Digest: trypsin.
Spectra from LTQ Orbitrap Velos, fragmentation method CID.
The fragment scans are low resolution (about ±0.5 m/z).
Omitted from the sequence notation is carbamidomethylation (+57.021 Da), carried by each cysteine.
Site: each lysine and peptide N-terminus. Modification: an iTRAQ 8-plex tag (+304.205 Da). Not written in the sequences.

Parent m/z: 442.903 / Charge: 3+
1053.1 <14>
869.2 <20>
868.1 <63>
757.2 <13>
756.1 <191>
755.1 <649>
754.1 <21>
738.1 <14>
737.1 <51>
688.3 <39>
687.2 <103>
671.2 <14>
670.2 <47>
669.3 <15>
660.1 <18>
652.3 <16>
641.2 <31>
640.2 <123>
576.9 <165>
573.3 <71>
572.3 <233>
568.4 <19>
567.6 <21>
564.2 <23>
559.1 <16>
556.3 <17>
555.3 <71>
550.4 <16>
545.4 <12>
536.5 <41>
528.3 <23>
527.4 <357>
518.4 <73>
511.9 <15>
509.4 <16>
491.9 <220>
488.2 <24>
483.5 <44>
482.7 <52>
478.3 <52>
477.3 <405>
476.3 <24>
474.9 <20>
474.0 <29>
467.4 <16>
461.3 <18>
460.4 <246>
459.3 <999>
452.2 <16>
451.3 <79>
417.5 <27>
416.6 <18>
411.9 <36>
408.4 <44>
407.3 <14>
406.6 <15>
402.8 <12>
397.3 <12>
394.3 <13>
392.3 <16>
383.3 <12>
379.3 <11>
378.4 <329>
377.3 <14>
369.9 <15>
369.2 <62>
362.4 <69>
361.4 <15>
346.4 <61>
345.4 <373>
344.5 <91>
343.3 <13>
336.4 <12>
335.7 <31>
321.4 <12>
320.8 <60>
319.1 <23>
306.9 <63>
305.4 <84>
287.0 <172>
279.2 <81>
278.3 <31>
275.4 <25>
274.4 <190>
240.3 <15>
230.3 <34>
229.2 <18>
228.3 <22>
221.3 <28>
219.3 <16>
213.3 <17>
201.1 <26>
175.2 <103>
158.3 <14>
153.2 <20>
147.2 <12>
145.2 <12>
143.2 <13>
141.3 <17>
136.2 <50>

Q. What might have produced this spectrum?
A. GDYDLNAVR
How sure: 99%

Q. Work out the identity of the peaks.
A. 136.2 Imm-Y, 175.2 y1, 230.3 y4^2+, 274.4 y2, 287.0 y5^2+, 344.5 y6^2+, 345.4 y3, 362.4 b1, 378.4 b4^2+, 459.3 y4, 460.4 y4 iso1, 477.3 b2, 478.3 b2 iso1, 491.9 b6^2+, 527.4 b7^2+, 572.3 y5, 573.3 y5 iso1, 576.9 b8^2+, 640.2 b3, 641.2 b3 iso1, 687.2 y6, 688.3 y6 iso1, 755.1 b4, 756.1 b4 iso1

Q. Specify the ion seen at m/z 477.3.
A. m/z 477.3 represents b2, namely the first 2 residues (GD), charge 1+.